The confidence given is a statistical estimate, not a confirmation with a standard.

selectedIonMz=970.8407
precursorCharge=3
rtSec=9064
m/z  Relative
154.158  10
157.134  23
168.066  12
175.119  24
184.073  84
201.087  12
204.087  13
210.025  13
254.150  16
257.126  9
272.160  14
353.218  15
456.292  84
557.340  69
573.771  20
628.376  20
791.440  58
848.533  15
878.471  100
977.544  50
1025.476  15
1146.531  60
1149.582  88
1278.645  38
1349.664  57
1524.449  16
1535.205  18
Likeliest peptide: AISVETTAYALLQTVAEGDVSYATPIAR
Match probability: 0.90
Mods: none | Molecular formula: C129H208N32O44 | Precursor mass error: -0.7 ppm | Matched intensity: 66% | Bond coverage: 10 of 27 | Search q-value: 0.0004 | Protein: Complement C4-B (LOC106581002, A0A1S3NRS7) | Residues: 1238-1265
Assignments: a_2 = 157.134 | y_1 = 175.119 | internal-AE = 201.087 | b_3-H2O = 254.150 | b_3 = 272.160 | b_4-H2O = 353.218 | y_4 = 456.292 | y_5 = 557.340 | y_6 = 628.376 | y_7 = 791.440 | y_8 = 878.471 | y_9 = 977.544 | y_11 = 1149.582 | y_13 = 1349.664

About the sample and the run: organism=Salmo salar. Recorded for this sample: material: blood plasma. The protein sample was treated with trypsin for digestion. Instrument: Q Exactive.